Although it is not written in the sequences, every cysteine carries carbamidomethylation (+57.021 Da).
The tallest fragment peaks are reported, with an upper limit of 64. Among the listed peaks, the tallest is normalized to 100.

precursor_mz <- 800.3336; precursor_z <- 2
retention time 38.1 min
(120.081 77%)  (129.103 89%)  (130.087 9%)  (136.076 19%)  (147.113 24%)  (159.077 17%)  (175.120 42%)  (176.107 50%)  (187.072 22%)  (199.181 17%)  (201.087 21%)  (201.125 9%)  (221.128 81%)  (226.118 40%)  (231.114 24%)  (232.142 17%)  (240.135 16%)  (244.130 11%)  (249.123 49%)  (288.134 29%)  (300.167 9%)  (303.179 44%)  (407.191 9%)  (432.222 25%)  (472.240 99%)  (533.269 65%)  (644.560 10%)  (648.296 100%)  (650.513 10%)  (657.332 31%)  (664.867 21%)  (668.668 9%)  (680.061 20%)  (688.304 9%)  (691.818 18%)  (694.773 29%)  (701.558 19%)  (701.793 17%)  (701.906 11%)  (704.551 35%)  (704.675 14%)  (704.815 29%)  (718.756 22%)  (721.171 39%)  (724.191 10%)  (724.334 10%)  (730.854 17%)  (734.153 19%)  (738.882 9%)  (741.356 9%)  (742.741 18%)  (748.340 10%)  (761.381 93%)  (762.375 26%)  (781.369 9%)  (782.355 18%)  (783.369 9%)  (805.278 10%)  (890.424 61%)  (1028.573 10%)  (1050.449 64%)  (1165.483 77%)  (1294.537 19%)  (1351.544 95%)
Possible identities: {"FTGEDCELDTEAGR": "secure, 99%"}
Formula: C64H98N18O28S | Calculated mass: 1598.6519 Da | Intensity explained: 52% | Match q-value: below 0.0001 | Order not shown by the fragments: F1-T2
Peak identities: 175.120 (y1); 232.142 (y2); 303.179 (y3); 432.222 (y4); 533.269 (y5); 648.296 (y6); 761.381 (y7); 890.424 (y8); 1050.449 (y9); 1165.483 (y10); 1294.537 (y11); 1351.544 (y12); 249.123 (b2); 231.114 (b2-18); 288.134 (b3-18); 221.128 (a2); 159.077 (int TG); 187.072 (int GE); 201.087 (int EA); 120.081 (immonium F)

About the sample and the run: The study covers Homo sapiens and Mus musculus. Sample details: strain: hiPSC-derived induced neurons; material: induced neurons; time: 3 weeks; extract: postsynaptic density fraction. Proteins were subjected to digestion with trypsin. For these measurements the instrument was Q Exactive and fragmentation was done by HCD.